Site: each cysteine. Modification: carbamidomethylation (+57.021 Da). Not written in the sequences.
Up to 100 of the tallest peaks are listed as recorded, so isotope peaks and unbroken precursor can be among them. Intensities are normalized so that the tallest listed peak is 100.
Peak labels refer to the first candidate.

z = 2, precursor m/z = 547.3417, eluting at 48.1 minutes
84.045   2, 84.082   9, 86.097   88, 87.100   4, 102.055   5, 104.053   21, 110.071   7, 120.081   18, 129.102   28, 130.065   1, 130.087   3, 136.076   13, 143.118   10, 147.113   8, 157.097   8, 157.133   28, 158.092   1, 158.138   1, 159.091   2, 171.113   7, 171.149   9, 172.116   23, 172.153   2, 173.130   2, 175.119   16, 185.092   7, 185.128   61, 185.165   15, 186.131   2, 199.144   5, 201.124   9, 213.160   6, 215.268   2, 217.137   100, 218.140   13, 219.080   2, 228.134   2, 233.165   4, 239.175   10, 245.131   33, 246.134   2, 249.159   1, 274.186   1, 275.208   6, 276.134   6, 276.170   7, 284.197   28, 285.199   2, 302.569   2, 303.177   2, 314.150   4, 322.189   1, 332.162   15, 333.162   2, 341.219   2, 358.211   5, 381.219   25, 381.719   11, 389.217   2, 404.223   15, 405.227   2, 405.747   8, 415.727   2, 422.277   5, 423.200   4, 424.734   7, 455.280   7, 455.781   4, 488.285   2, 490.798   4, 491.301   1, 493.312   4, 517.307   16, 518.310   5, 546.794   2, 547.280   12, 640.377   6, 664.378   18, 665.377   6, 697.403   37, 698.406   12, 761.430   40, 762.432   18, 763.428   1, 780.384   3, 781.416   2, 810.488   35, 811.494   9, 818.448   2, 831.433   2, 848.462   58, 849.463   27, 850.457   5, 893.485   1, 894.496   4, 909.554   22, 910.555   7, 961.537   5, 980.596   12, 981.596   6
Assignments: y1 = 147.113; y2 = 275.208; y3 = 422.277; y4 = 493.312; y5 = 640.377; y6 = 697.403; y7 = 810.488; y7²⁺ = 405.747; y8 = 909.554; y8²⁺ = 455.280; y9 = 980.596; y9²⁺ = 490.798; b2 = 185.128; b3 = 284.197; y1-H2O = 129.102; y1-NH3 = 130.087; a2 = 157.133; internal-GFA = 276.134; internal-AVLG = 341.219; internal-LGFA = 389.217; internal-GFAF = 423.200; Imm-K-NH3 = 84.082; Imm-L/I = 86.097; Imm-F = 120.081; Imm-L/I 13C = 87.100; a2 13C = 158.138; b2 13C = 186.131; b3 13C = 285.199; y8²⁺ 13C = 455.781; y9²⁺ 13C = 491.301; y6 13C = 698.406; y7 13C = 811.494; y8 13C = 910.555; y9 13C = 981.596
Candidate sequences:
* IAVLGFAFKK	high
Chemical formula: C55H88N12O11; Explained intensity: 42%; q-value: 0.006; Measured neutral mass: 1092.669 Da; Order not fixed by the main ion series: none
Likely also present: MISPFLTQR, 2+, precursor 546.80. Ions: y1 = 175.119; b2 = 245.131; y2 = 303.177; b3 = 332.162; y3 = 404.223; y4 = 517.307; y5 = 664.378; y6 = 761.430; y7 = 848.462

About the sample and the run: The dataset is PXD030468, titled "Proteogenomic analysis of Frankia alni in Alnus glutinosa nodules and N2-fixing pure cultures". Experimental condition: organism: Frankia alni; strain: ACN14a. The proteins were cleaved with trypsin. Analysis was carried out on Q Exactive HF.